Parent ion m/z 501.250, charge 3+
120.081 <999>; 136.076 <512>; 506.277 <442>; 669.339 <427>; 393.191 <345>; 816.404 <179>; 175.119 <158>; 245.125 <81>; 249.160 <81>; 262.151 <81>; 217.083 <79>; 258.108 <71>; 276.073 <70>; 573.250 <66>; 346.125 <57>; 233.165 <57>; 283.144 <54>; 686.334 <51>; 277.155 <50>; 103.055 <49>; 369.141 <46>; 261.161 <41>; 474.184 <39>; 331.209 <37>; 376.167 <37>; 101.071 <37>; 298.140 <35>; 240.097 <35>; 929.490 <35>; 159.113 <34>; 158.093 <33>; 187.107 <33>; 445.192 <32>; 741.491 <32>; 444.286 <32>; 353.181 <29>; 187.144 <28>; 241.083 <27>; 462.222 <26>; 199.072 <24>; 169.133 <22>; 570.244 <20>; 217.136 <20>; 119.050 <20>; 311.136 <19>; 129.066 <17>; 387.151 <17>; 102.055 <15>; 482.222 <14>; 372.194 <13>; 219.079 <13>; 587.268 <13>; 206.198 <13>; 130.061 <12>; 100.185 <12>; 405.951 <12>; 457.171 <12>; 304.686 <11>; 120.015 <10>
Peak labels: 175.119 -> y1, 262.151 -> y2, 393.191 -> y3, 506.277 -> y4, 669.339 -> y5, 816.404 -> y6, 929.490 -> y7, 187.107 -> b2, 445.192 -> b4, 573.250 -> b5, 686.334 -> b6, 158.093 -> y1-NH3, 245.125 -> y2-NH3, 376.167 -> y3-NH3, 298.140 -> b3-H2O, 159.113 -> a2, 199.072 -> internal SE-H2O, 217.083 -> internal SE, 219.079 -> internal MS, 233.165 -> internal LF-CO, 240.097 -> internal EQ-H2O, 249.160 -> internal YL-CO, 258.108 -> internal EQ, 261.161 -> internal LF, 277.155 -> internal YL, 283.144 -> internal FY-CO, 311.136 -> internal FY, 346.125 -> internal SEE, 369.141 -> internal EEQ-H2O, 387.151 -> internal EEQ, 474.184 -> internal SEEQ, 101.071 -> imm(Q), 102.055 -> imm(E), 120.081 -> imm(F), 136.076 -> imm(Y)
Interpretation: VSEEQLFYLMSR
Confidence: confident, 99%
Mods: none | Matched intensity: 89% | Bond coverage: 9 of 11 | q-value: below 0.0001 | Protein: Iron-sulfur cluster assembly protein SufB (sufB, O32162) | Protein's organism: Bacillus subtilis | Order taken from the database: V1-S2

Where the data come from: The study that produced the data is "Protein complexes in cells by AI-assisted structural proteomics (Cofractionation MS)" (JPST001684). Species of origin: Bacillus subtilis subsp. subtilis str. 168. Recorded for this sample: strain: 168. Proteins were cut into peptides with trypsin. The instrument used was Q Exactive.